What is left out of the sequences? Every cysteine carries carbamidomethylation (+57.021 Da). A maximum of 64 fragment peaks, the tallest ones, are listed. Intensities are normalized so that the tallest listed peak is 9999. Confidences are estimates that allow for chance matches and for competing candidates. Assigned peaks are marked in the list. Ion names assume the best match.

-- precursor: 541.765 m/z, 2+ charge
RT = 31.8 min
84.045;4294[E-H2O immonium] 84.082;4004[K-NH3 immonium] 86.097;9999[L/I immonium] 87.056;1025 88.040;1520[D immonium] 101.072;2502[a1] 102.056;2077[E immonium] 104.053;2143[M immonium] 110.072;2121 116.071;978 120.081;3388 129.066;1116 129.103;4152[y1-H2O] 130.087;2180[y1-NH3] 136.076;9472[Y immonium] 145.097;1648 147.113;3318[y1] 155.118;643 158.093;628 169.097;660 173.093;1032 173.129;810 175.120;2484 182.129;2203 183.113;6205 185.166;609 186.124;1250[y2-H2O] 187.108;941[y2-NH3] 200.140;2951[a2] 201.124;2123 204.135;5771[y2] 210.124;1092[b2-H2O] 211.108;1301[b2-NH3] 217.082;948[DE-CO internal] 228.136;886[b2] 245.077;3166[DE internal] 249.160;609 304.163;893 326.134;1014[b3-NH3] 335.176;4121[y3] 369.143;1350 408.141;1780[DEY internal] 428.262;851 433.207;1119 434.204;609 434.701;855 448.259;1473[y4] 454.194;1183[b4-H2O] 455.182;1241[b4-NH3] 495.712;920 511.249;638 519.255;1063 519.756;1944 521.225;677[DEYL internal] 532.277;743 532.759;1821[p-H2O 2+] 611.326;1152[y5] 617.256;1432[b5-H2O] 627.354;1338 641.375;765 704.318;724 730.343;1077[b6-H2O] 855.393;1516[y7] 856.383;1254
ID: QVDEYLMGK
Assignment confidence: 99%
Molecular formula: C47H75N11O16S
Calculated mass: 1081.5114 Da
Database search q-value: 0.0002

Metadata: Digested with trypsin. Fragmentation technique: HCD.